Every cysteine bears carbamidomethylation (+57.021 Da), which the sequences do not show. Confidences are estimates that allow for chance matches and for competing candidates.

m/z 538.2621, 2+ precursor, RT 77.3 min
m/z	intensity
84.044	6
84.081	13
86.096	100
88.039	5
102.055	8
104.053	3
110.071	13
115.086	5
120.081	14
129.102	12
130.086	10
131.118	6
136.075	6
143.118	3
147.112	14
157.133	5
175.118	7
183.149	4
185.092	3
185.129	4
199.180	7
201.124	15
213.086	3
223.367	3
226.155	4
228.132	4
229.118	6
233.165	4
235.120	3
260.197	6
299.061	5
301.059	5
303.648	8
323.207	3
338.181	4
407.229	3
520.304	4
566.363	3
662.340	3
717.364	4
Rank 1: (-17.03)-QTDPMIM(+15.99)LK (confidence 75%); (-17.03)-QTDPM(+15.99)IMLK (confidence 15%)
Same sequence; the site is what is uncertain.
Taxon: Homo sapiens
Peak assignments under the best match: 84.04 (a1), 84.08 (K-NH3 immonium), 86.10 (L/I immonium), 88.04 (D immonium), 104.05 (M immonium), 129.10 (y1-H2O), 130.09 (y1-NH3), 147.11 (y1), 185.09 (a2), 213.09 (b2), 260.20 (y2), 407.23 (y3)

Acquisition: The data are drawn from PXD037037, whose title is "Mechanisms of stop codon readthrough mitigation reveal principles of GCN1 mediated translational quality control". Species in the dataset: Caenorhabditis elegans and Homo sapiens. Digestion: trypsin. Mass spectrometer Q Exactive HF, fragmentation HCD.